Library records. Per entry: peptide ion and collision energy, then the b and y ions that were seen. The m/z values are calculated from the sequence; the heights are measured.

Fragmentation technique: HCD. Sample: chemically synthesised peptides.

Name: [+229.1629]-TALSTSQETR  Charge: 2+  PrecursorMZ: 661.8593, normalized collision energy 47
175.119 100 [y1]
276.167 98 [y2]
331.218 50 [b1]
402.255 73 [b2]
405.209 6 [y3]
515.339 56 [b3]
602.371 40 [b4]
620.300 8 [y5]
703.419 21 [b5]
721.348 8 [y6]
790.451 12 [b6]
808.380 9 [y7]
918.509 6 [b7]
992.501 9 [y9]

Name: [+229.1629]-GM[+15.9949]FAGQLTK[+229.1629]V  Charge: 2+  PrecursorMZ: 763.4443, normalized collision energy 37
287.192 57 [b1]
434.227 21 [b2]
475.344 100 [y2]
576.392 76 [y3]
581.295 17 [b3]
652.333 17 [b4]
689.476 54 [y4]
704.905 21 [b9(2+)]
817.534 22 [y5]
837.413 19 [b6]
874.556 76 [y6]
945.593 46 [y7]
950.497 15 [b7]
1092.661 34 [y8]

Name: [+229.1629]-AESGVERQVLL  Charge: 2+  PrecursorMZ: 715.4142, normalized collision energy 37
132.102 4 [y1]
245.186 21 [y2]
301.207 49 [b1]
430.250 49 [b2]
479.761 84 [b7(2+)]
517.282 16 [b3]
543.791 51 [b8(2+)]
574.303 39 [b4]
593.325 100 [b9(2+)]
628.414 37 [y5]
649.867 97 [b10(2+)]
673.372 96 [b5]
802.414 57 [b6]
913.547 19 [y8]
958.516 7 [b7]
1000.579 49 [y9]
1129.621 33 [y10]

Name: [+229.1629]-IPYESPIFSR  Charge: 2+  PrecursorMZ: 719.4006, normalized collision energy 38
175.119 20 [y1]
262.151 4 [y2]
343.254 100 [b1]
409.219 5 [y3]
440.307 3 [b2]
522.303 1 [y4]
548.277 2 [y9(2+)]
603.370 4 [b3]
619.356 9 [y5]
706.388 23 [y6]
732.413 7 [b4]
819.445 8 [b5]
835.431 6 [y7]
998.494 5 [y8]
1029.582 3 [b7]
1095.547 63 [y9]

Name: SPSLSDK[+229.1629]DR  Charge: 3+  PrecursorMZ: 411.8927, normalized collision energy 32
175.119 15 [y1]
185.092 10 [b2]
272.124 1 [b3]
324.206 12 [y3(2+)]
381.719 3 [y4(2+)]
425.235 19 [y5(2+)]
481.777 24 [y6(2+)]
525.293 100 [y7(2+)]
530.280 7 [b8(2+)]
573.819 9 [y8(2+)]
849.463 1 [y5]